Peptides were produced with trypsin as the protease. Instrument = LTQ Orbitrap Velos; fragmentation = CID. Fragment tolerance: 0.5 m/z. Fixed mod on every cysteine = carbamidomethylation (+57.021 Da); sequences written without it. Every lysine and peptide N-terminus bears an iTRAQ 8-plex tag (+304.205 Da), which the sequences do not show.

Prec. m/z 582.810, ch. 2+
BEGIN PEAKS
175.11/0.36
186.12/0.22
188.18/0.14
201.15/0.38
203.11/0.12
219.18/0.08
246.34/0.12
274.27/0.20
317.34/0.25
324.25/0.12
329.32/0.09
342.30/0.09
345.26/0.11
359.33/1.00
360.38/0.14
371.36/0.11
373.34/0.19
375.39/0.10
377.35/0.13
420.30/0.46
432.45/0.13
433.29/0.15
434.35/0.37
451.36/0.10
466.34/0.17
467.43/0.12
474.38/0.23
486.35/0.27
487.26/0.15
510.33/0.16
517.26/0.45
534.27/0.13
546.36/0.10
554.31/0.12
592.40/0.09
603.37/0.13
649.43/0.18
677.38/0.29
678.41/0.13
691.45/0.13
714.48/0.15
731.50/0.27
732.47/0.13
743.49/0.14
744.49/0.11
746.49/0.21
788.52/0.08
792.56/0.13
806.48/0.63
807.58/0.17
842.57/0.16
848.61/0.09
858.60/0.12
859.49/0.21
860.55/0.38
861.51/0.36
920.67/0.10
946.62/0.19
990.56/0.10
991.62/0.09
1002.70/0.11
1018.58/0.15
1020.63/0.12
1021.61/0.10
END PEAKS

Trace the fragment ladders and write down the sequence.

The precursor at m/z 582.810, charge 2+, has a neutral mass of 1163.605 Da.

The y series goes from the C-terminus, and its starting value is water plus a proton (19.018):
y1 175.11: +156.09 = R
y2 246.34: +71.23 = A
y3 359.33: +112.99 = L/I
y4 474.38: +115.05 = D
y5 603.37: +128.99 = E
y6 731.50: +128.13 = Q
Step from the final y ion to the whole peptide (MH+): 433.11 = E with the terminal +304.21

From the N-terminus, the b series, with one proton (1.007) as its origin:
b1 434.35: +433.34 = E with the terminal +304.21
b3 691.45: +257.10 = perhaps A + W, or C(+57.02) + P, or E + Q, or R + T (order unknown)
b4 806.48: +115.03 = D
b6 990.56: +184.08 = perhaps A + L/I, or P + S (order unknown)
Difference between MH+ less water and the last b ion: 156.04 = R

This spectrum was matched to EQEDLAR, which has a computed mass of 1163.609 Da. Caveat: nothing in these steps tells L from I.

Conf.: firm, 99%
Fragment assignments:
175.11 → y(1)
246.34 → y(2)
359.33 → y(3)
474.38 → y(4)
603.37 → y(5)
731.50 → y(6)
434.35 → b(1)
691.45 → b(3)
806.48 → b(4)
990.56 → b(6)
342.30 → y(3)-NH3
788.52 → b(4)-H2O
360.38 → y(3)+i
732.47 → y(6)+i
807.58 → b(4)+i